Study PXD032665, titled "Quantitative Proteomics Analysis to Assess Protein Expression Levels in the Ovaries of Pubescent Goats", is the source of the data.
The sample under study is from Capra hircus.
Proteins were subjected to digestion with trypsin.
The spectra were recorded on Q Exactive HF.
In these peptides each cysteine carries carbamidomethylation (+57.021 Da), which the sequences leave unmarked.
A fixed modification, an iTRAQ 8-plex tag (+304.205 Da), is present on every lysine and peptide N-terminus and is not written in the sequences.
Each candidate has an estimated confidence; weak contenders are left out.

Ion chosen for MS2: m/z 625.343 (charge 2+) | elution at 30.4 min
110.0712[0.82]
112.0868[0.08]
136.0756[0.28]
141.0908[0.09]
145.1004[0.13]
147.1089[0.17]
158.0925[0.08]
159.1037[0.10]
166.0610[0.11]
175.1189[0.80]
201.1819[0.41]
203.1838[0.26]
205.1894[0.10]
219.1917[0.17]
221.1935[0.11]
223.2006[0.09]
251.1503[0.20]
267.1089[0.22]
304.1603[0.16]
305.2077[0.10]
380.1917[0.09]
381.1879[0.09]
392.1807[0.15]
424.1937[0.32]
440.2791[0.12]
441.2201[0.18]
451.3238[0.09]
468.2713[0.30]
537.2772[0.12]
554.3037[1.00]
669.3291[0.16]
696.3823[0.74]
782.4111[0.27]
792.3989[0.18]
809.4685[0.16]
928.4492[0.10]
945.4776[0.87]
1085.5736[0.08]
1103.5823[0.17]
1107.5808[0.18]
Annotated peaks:
- 175.1189: y1 +R
- 304.1603: y2 +E
- 441.2201: y3 +H
- 554.3037: y4 +I
- 669.3291: y5 +D
- 782.4111: y6 +L
- 468.2713: b1 +Y
- 696.3823: b3 +LD
- 809.4685: b4 +I
- 158.0925: y1-17
- 424.1937: y3-17
- 537.2772: y4-17
- 440.2791: a1
- 251.1503: int(IH)
- 267.1089: int(HE)
- 380.1917: int(IHE)
- 110.0712: immonium H
- 112.0868: immonium R-17
- 136.0756: immonium Y
Match: YLDIHER
Probability: 99%
Modifications: only the fixed ones
Elemental formula: C49[13C]7H88N15[15N]O16
Explained intensity: 62%
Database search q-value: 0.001
Neutral mass: 1248.671 Da
Residues the ladder does not order: none